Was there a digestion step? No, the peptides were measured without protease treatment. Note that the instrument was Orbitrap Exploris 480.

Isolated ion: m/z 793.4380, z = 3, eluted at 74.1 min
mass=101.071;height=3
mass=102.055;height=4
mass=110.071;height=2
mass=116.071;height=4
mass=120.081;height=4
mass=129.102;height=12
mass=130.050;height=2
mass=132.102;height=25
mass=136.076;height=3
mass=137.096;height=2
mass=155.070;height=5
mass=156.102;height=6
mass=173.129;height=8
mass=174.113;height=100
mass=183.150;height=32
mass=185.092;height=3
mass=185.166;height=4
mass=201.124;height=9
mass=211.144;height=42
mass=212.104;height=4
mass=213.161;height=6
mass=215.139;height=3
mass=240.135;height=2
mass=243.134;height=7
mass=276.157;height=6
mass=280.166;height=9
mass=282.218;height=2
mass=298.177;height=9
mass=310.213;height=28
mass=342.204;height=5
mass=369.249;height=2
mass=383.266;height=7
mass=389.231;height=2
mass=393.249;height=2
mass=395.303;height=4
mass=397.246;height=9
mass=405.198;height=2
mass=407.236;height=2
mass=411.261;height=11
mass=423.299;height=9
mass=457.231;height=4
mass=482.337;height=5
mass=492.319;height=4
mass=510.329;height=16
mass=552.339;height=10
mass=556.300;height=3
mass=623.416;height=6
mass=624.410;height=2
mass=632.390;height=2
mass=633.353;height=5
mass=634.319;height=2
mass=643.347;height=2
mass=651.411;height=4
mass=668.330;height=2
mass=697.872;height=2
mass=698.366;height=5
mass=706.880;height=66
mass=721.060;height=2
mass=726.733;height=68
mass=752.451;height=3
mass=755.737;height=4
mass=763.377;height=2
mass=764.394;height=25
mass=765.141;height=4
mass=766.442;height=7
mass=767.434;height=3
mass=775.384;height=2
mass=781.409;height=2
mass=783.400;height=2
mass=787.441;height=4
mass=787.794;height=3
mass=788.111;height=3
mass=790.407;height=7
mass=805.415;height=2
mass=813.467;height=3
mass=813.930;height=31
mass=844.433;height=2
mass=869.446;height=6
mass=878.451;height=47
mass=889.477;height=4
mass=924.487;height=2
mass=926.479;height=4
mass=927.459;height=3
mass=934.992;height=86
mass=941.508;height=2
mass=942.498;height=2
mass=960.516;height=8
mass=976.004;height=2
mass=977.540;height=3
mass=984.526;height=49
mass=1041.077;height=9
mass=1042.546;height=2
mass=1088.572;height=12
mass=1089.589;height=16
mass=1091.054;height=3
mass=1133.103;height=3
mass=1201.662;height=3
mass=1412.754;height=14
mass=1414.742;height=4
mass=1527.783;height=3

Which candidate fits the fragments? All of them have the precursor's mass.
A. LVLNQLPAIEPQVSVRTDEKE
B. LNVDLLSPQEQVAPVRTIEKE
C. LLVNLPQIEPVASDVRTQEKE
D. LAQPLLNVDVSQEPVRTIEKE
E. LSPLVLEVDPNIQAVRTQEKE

E - LSPLVLEVDPNIQAVRTQEKE.

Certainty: 99%
Explained peaks: [(276.157, "y2"), (405.198, "y3"), (790.407, "y6"), (889.477, "y7"), (960.516, "y8"), (1088.572, "y9"), (1201.662, "y10"), (1412.754, "y12"), (706.880, "y12(2+)"), (1527.783, "y13"), (764.394, "y13(2+)"), (813.930, "y14(2+)"), (878.451, "y15(2+)"), (934.992, "y16(2+)"), (984.526, "y17(2+)"), (1041.077, "y18(2+)"), (1089.589, "y19(2+)"), (726.733, "y19(3+)"), (1133.103, "y20(2+)"), (201.124, "b2"), (298.177, "b3"), (411.261, "b4"), (510.329, "b5"), (623.416, "b6"), (752.451, "b7"), (130.050, "y1-18"), (942.498, "y8-18"), (697.872, "y12-18(2+)"), (698.366, "y12-17(2+)"), (805.415, "y14-17(2+)"), (869.446, "y15-18(2+)"), (926.479, "y16-17(2+)"), (976.004, "y17-17(2+)"), (280.166, "b3-18"), (393.249, "b4-18"), (492.319, "b5-18"), (173.129, "a2"), (383.266, "a4"), (482.337, "a5"), (787.441, "precursor-18(3+)"), (183.150, "PL-28 internal"), (185.092, "SP internal"), (185.166, "LV-28 internal"), (211.144, "PL internal"), (212.104, "PN internal"), (213.161, "LV internal"), (215.139, "LE-28 internal"), (243.134, "LE internal"), (310.213, "PLV internal"), (342.204, "VLE internal"), (397.246, "SPLV internal"), (423.299, "PLVL internal"), (457.231, "LEVD internal"), (552.339, "PLVLE internal"), (651.411, "PLVLEV internal"), (101.071, "imm. Q"), (102.055, "imm. E")]